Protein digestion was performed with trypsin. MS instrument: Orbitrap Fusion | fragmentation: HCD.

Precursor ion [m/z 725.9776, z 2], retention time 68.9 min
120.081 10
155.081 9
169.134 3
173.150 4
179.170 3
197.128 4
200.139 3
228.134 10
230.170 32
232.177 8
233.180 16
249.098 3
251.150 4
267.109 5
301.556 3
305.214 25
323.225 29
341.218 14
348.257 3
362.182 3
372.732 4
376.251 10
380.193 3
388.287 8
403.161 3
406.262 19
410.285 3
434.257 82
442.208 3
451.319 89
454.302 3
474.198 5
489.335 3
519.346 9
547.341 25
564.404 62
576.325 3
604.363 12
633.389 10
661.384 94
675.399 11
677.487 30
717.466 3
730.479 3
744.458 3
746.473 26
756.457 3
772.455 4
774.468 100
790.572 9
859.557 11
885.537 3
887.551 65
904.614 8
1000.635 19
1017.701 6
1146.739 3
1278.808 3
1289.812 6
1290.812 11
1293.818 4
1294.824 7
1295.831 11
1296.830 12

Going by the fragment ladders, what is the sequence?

The precursor at m/z 725.9776 with charge 2+ has a neutral mass of 1449.941 Da.

y ions in order from the C-terminus, measured from water plus a proton (19.018):
y1 451.319: +432.301 = K(+304.21)
y2 564.404: +113.085 = L/I
y3 677.487: +113.083 = L/I
y4 790.572: +113.085 = L/I
y5 904.614: +114.042 = N
y6 1017.701: +113.087 = L/I
Remainder from the last y ion to MH+: 433.25 = E with the terminal +304.21

b series, reading in from the N-terminus, initial value a proton (1.007):
b1 434.257: +433.250 = E with the terminal +304.21
b2 547.341: +113.084 = L/I
b3 661.384: +114.043 = N
b4 774.468: +113.084 = L/I
b5 887.551: +113.083 = L/I
b6 1000.635: +113.084 = L/I
Step from the last b ion to MH+ less water: 432.30 = K(+304.21)

Result: [TMTpro]-ELNLIIK[TMTpro], 1449.942 Da (calculated). Telling L from I takes more than these masses.

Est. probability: 98%
Fragment assignments: 451.319 y1, 564.404 y2, 677.487 y3, 790.572 y4, 904.614 y5, 1017.701 y6, 434.257 b1, 547.341 b2, 661.384 b3, 774.468 b4, 887.551 b5, 1000.635 b6, 756.457 b4-18, 406.262 a1, 519.346 a2, 633.389 a3, 746.473 a4, 859.557 a5, 717.466 precursor-17^2, 200.139 internal LN-28, 228.134 internal LN, 341.218 internal LNL, 454.302 internal LNLI, 305.214 intact tag